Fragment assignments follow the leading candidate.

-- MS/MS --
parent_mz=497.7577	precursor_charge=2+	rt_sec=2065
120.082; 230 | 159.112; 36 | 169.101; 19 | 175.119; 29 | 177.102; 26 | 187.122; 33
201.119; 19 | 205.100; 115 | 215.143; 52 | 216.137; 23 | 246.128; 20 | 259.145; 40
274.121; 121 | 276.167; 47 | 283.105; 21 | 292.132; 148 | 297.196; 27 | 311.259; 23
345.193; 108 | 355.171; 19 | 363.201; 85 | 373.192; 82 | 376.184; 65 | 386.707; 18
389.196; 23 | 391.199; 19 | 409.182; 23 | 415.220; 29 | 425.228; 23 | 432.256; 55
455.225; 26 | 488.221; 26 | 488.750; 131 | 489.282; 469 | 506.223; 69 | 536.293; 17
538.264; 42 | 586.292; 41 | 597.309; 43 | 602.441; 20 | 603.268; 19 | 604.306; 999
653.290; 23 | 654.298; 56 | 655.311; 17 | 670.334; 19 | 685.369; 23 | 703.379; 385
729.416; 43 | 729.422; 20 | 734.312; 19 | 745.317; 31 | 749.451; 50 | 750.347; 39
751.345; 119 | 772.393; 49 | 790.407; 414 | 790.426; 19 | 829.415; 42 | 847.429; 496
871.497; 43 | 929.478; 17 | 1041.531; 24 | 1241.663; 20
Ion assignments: 175.12 = y1 +R; 276.17 = y2 +T; 432.26 = y4 +GV; 489.28 = y5 +G; 604.31 = y6 +D; 703.38 = y7 +V; 790.41 = y8 +S; 847.43 = y9 +G; 205.10 = b2 +FG; 292.13 = b3 +S; 391.20 = b4 +V; 506.22 = b5 +D; 259.15 = y2-NH3; 586.29 = y6-H2O; 685.37 = y7-H2O; 772.39 = y8-H2O; 386.71 = y8-H2O(2+); 829.42 = y9-H2O; 415.22 = y9-H2O(2+); 274.12 = b3-H2O; 373.19 = b4-H2O; 488.22 = b5-H2O; 177.10 = a2; 363.20 = a4; 488.75 = precursor-H2O(2+); 120.08 = Imm-F
Rank 1: FGSVDGGVTR - very high, 99%
Elemental formula: C42H67N13O15
Share of listed intensity explained: 77%
Backbone bonds with an ion: 8 of 9
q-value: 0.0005
Order taken from the database: G7-V8

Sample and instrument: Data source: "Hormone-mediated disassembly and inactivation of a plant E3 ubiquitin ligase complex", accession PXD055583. Biological source: Arabidopsis thaliana. Samples loaded on concentrator gel, in-gel trypsin digestion (Bruker Proteineer); nanoLC on BEH C18 column, 150 min gradient; TripleTOF 5600, positive ESI, information-dependent acquisition. Proteins were subjected to digestion with trypsin. Mass spectrometer: TripleTOF 5600.